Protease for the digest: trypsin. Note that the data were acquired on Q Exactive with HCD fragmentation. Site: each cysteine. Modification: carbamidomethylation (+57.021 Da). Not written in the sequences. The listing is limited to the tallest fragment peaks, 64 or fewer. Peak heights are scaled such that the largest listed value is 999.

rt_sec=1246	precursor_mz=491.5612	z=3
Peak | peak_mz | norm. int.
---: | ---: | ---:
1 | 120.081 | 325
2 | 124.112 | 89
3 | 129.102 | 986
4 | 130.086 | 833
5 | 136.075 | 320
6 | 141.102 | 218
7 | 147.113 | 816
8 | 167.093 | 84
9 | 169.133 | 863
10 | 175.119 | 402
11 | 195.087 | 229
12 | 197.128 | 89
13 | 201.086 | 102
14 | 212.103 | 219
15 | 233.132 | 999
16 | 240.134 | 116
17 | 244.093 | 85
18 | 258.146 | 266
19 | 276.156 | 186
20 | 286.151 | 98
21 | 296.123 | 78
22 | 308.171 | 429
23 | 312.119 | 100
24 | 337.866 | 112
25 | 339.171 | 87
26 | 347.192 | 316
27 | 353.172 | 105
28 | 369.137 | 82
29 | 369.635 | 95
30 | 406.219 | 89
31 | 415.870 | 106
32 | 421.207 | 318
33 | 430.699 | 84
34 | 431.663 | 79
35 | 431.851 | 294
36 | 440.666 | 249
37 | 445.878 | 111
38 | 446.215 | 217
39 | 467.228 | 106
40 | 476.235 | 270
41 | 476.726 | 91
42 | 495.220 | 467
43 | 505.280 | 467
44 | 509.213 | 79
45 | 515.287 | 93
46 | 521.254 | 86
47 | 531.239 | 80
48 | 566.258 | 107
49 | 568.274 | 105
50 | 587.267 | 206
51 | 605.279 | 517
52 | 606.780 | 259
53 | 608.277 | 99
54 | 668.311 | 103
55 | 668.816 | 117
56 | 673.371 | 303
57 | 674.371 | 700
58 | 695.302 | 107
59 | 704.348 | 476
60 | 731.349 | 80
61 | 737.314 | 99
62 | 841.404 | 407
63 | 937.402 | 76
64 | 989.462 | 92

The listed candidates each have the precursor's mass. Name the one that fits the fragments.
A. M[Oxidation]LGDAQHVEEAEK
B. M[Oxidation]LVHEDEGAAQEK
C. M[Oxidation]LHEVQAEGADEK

Candidate A: M[Oxidation]LGDAQHVEEAEK. b and y ions matched: 9 for A, 3 for B and 3 for C.

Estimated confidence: 0.99
Labelled peaks: 147.113: y1 | 276.156: y2 | 347.192: y3 | 476.235: y4 | 605.279: y5 | 704.348: y6 | 841.404: y7 | 421.207: y7^2 | 606.780: y11^2 | 129.102: y1-H2O | 130.086: y1-NH3 | 258.146: y2-H2O | 587.267: y5-H2O | 476.726: y8-NH3^2 | 197.128: b2-CH4SO | 568.274: b6-CH4SO | 233.132: a2 | 244.093: int GDA | 495.220: int HVEE